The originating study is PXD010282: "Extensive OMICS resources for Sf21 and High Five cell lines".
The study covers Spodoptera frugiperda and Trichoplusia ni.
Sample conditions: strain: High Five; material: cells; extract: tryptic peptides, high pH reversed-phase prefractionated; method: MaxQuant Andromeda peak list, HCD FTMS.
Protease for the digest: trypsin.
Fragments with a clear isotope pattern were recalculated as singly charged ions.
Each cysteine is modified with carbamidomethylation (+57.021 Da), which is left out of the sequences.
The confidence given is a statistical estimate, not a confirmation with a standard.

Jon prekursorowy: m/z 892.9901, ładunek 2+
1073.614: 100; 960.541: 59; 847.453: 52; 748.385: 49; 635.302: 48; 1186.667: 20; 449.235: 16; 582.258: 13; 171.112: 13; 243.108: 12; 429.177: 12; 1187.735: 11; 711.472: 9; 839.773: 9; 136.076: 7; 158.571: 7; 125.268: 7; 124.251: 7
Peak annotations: y5 (449.24); y7 +GE (635.30); y8 +I (748.39); y9 +V (847.45); y10 +I (960.54); y11 +L (1073.61); b2 +AV (171.11); b6-NH3 (582.26); NQ internal (243.11); ADNQ internal (429.18)
Best match: AVADNQILIVIGETGSGK [90%]
Mods: none; Chemical formula: C77H133N21O27; Theoretical neutral mass: 1783.9680 Da; Intensity explained: 83%; Cleavages seen: 7 of 17; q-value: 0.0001